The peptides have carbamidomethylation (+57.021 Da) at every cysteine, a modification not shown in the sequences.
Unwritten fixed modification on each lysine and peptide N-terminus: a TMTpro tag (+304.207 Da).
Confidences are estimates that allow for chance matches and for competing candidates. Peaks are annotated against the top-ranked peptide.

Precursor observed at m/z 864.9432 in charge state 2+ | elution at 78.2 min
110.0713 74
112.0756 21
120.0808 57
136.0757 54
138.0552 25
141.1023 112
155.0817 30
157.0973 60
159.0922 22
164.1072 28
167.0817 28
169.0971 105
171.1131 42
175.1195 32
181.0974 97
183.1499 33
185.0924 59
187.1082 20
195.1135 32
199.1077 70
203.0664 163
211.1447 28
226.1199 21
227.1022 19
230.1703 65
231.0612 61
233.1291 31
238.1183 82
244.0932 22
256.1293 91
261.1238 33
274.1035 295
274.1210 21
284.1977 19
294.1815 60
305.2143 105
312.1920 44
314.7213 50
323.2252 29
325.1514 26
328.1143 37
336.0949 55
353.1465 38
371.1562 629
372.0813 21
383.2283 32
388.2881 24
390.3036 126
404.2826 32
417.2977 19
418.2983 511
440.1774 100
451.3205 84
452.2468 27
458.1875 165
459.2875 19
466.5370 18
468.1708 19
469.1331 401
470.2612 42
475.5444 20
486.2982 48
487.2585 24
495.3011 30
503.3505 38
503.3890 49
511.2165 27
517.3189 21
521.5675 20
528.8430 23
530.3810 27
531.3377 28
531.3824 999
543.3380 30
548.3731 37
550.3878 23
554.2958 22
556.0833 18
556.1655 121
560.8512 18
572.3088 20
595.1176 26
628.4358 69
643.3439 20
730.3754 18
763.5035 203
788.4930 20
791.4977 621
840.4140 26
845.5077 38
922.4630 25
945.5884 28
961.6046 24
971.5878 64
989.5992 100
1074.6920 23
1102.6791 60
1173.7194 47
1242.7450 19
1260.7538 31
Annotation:
| m/z | ion |
|---|---|
| 136.0757 | imm. Y |
| 141.1023 | internal-PA-28 |
| 157.0973 | internal-SP-28 |
| 167.0817 | internal-SP-18 |
| 169.0971 | internal-PA |
| 171.1131 | internal-PT-28 |
| 181.0974 | internal-PT-18 |
| 183.1499 | internal-LP-28 |
| 185.0924 | internal-SP |
| 199.1077 | internal-PT |
| 203.0664 | y(2)-98 |
| 211.1447 | internal-LP |
| 233.1291 | internal-PY-28 |
| 238.1183 | internal-ASP-18 |
| 256.1293 | internal-ASP |
| 261.1238 | internal-PY |
| 274.1035 | y(3)-98 |
| 294.1815 | internal-PTL-18 |
| 305.2143 | tag ion |
| 312.1920 | internal-PTL |
| 336.0949 | internal-PAS[+79.9663] |
| 371.1562 | y(4)-98 |
| 372.0813 | y(3) |
| 383.2283 | internal-PTLA |
| 390.3036 | a(1) |
| 418.2983 | b(1) |
| 458.1875 | y(5)-98 |
| 469.1331 | y(4) |
| 470.2612 | internal-PTLAS |
| 503.3890 | a(2) |
| 531.3824 | b(2) |
| 556.1655 | y(5) |
| 572.3088 | internal-PYPTL |
| 628.4358 | b(3) |
| 643.3439 | internal-PYPTLA |
| 763.5035 | a(4) |
| 791.4977 | b(4) |
| 840.4140 | y(9)-98 |
| 961.6046 | a(6) |
| 971.5878 | b(6)-18 |
| 989.5992 | b(6) |
| 1074.6920 | a(7) |
| 1102.6791 | b(7) |
| 1173.7194 | b(8) |
| 1242.7450 | b(9)-18 |
| 1260.7538 | b(9) |
Leading candidate: LLPYPTLASPAS[+79.9663]D (confidence 0.99)
Formula: C70[13C]7H123N14[15N]2O26P
Monoisotopic mass: 1727.8708 Da
Mass error: +0.6 ppm
Matched intensity: 78%
From protein: TCF3 fusion partner (TFPT, P0C1Z6)
Protein positions: 241-253

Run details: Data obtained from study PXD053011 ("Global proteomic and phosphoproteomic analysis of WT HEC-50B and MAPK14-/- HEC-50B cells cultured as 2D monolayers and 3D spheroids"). The sample was sourced from Homo sapiens. The study asks how 3D spheroid culture, which mimics malignant peritoneal effusion, changes the proteome and phosphoproteome of high grade endometrial carcinoma cells, and whether the kinase MAPK14 (p38a) is needed for these changes. Wild type and MAPK14 knockout HEC-50B cells were grown as 2D monolayers or 3D spheroids for 12 days in biological triplicate, then TMTpro 16plex labelled and pooled. These runs are the phosphopeptide-enriched fractions of the pooled plex. Recorded for this sample: strain: HEC-50B; material: cells; time: 12 days culture; extract: phosphopeptides (Fe-NTA enrichment); mixed conditions: wild type and MAPK14 knockout, 2D monolayer and 3D spheroid; fraction: 2. For digestion, trypsin was used. Mass spectrometer: Orbitrap Exploris 480. Fragmentation method: HCD.